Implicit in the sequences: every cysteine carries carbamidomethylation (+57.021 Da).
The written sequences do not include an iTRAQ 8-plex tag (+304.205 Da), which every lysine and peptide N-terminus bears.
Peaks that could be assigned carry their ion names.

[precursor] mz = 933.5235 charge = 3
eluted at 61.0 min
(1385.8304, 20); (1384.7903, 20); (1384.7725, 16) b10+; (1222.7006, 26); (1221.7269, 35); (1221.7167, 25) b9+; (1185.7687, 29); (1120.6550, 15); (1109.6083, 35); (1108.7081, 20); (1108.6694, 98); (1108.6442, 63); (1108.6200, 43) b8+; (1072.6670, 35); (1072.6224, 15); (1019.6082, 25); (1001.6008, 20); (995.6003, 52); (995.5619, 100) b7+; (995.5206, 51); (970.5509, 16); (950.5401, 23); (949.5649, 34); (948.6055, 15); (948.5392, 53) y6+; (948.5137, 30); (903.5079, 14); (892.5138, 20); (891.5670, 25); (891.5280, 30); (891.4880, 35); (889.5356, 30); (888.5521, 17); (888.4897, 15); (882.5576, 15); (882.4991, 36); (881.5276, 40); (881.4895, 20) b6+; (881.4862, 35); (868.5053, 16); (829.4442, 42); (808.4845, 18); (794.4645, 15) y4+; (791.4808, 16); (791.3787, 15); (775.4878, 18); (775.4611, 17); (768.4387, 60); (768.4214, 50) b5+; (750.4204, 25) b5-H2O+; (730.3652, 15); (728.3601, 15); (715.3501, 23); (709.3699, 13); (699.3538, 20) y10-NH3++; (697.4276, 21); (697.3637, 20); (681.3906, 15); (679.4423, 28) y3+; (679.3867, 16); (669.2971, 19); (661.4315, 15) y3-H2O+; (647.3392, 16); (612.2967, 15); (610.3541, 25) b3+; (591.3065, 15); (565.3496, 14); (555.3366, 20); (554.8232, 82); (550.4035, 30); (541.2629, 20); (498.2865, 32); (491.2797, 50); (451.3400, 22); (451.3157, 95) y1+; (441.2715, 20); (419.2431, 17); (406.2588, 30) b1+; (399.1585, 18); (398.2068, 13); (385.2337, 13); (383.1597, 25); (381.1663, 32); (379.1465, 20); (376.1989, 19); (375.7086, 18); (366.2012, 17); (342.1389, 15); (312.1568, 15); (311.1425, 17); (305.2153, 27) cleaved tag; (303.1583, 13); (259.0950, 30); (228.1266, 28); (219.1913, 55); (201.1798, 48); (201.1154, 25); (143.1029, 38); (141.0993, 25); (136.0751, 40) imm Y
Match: TGFSAINLIYFFTAGPDEVK
Certainty: confident, 98%
PTMs: only the fixed ones
Calculated monoisotopic mass: 2797.5152 Da
Mass error: +12.0 ppm
From protein: Obg-like ATPase 1 (Ahy_B04g069871, A0A444ZDX5)
Residues: 297-316

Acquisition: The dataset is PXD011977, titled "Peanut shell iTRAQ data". Taxon: Arachis hypogaea. Sample details: run type: fraction series; material: shell; extract: high-pH reversed-phase peptide fraction; itraq channels: mixed treatment conditions. Protein cleavage by trypsin. Tandem mass spectra were obtained on TripleTOF 5600.